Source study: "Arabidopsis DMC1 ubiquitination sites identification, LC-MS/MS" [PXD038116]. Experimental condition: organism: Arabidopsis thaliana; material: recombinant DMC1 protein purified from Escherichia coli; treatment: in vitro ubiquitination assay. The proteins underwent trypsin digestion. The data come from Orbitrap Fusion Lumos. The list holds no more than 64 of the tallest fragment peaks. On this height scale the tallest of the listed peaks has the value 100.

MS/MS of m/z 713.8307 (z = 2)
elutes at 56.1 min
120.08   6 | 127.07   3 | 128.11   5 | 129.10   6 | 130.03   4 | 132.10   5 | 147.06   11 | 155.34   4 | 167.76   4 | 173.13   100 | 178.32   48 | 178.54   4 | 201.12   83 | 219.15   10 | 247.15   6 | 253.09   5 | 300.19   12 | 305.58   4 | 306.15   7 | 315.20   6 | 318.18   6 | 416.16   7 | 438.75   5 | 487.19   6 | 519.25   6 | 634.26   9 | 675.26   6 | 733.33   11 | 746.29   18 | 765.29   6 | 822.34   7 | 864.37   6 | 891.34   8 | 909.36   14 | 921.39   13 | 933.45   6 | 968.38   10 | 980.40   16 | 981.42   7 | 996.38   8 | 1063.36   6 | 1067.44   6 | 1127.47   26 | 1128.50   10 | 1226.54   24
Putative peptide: TVVFAYHDMGC[+71.0371]L - 99%
Modified residues: propionamide on C11
Calculated monoisotopic mass: 1425.6421 Da
Precursor error: +3.3 ppm
Explained intensity: 61%
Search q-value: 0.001
Neutral mass: 1425.647 Da
Cleavage: one end was not made by the enzyme
What each peak is:
120.08   6 "F immonium" | 127.07   3 "?" | 128.11   5 "?" | 129.10   6 "?" | 130.03   4 "?" | 132.10   5 "y1" | 147.06   11 "?" | 155.34   4 "?" | 167.76   4 "?" | 173.13   100 "a2" | 178.32   48 "?" | 178.54   4 "?" | 201.12   83 "b2" | 219.15   10 "internal VF-CO" | 247.15   6 "internal VF" | 253.09   5 "internal HD" | 300.19   12 "b3" | 305.58   4 "?" | 306.15   7 "y2" | 315.20   6 "?" | 318.18   6 "internal VFA" | 416.16   7 "internal YHD" | 438.75   5 "?" | 487.19   6 "internal AYHD" | 519.25   6 "?" | 634.26   9 "?" | 675.26   6 "?" | 733.33   11 "?" | 746.29   18 "y6" | 765.29   6 "?" | 822.34   7 "?" | 864.37   6 "?" | 891.34   8 "?" | 909.36   14 "y7" | 921.39   13 "?" | 933.45   6 "b8" | 968.38   10 "?" | 980.40   16 "y8" | 981.42   7 "?" | 996.38   8 "?" | 1063.36   6 "?" | 1067.44   6 "?" | 1127.47   26 "y9" | 1128.50   10 "?" | 1226.54   24 "y10"